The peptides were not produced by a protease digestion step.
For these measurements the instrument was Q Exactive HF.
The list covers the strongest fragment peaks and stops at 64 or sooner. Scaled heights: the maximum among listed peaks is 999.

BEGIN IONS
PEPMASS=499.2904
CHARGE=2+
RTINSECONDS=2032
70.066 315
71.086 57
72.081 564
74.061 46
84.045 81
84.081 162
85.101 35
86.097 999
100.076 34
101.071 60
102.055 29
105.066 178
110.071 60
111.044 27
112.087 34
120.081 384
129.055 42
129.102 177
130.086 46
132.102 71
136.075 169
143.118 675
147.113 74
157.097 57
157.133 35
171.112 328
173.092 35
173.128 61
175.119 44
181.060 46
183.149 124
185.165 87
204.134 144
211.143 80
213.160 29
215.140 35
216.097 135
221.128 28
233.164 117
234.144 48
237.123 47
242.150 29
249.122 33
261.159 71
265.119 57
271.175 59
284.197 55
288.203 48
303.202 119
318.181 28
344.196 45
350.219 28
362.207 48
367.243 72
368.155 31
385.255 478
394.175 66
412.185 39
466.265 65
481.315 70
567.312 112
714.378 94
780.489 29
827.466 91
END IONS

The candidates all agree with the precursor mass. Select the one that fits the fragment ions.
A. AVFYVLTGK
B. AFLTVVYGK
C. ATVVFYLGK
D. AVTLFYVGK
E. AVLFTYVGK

(E)
b and y ions matched: 5 for A, 3 for B, 3 for C, 6 for D and 9 for E.

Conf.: confident, 99%
Matched peaks:
ion	m/z
V immonium	72.081
T immonium	74.061
K-NH3 immonium	84.081
L/I immonium	86.097
F immonium	120.081
y1-H2O	129.102
y1-NH3	130.086
Y immonium	136.075
a2	143.118
y1	147.113
VG internal	157.097
b2	171.112
VL-CO internal	185.165
y2	204.134
VL internal	213.160
FT-CO internal	221.128
LF-CO internal	233.164
TY-CO internal	237.123
FT internal	249.122
LF internal	261.159
TY internal	265.119
b3	284.197
y3	303.202
LFT-H2O internal	344.196
LFT internal	362.207
FTY-H2O internal	394.175
FTY internal	412.185
y4	466.265
y5	567.312
y6	714.378
y7	827.466